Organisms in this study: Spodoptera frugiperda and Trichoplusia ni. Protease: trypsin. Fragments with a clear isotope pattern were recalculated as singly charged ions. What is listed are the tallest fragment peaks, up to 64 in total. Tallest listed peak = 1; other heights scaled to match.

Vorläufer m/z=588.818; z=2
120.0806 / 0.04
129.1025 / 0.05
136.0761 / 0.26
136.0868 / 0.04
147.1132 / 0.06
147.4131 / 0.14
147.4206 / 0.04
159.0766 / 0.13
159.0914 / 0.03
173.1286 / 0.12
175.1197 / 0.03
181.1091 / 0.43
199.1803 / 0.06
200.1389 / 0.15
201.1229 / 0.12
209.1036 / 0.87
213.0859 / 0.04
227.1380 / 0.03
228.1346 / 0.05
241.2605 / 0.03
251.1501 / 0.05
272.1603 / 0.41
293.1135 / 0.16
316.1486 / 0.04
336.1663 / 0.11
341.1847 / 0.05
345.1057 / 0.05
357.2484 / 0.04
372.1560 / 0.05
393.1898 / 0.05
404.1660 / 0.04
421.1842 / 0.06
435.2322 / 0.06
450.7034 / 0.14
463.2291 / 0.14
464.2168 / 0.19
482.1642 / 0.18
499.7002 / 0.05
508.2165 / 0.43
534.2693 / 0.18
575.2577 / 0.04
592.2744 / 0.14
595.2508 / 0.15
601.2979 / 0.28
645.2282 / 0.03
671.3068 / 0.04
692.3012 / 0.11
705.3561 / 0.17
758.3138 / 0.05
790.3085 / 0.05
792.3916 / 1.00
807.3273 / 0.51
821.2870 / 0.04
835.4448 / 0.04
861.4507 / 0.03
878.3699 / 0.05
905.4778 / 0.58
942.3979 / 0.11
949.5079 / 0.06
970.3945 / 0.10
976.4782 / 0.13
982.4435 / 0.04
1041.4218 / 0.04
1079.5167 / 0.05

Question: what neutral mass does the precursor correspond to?
1175.621 Da, which is the difference m/z − 1.00728 multiplied by 2.

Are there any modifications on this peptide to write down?
No, there is none to report.

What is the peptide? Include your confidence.
  TGLISIQGMEK | 0.99

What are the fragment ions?
147.1132 y(1); 464.2168 y(4); 592.2744 y(5); 705.3561 y(6); 792.3916 y(7); 905.4778 y(8); 159.0766 b(2); 272.1603 b(3); 129.1025 y(1)-18

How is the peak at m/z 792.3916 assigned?
The peak at m/z 792.3916 belongs to y(7), i.e. the last 7 residues (SIQGMEK), charge 1+.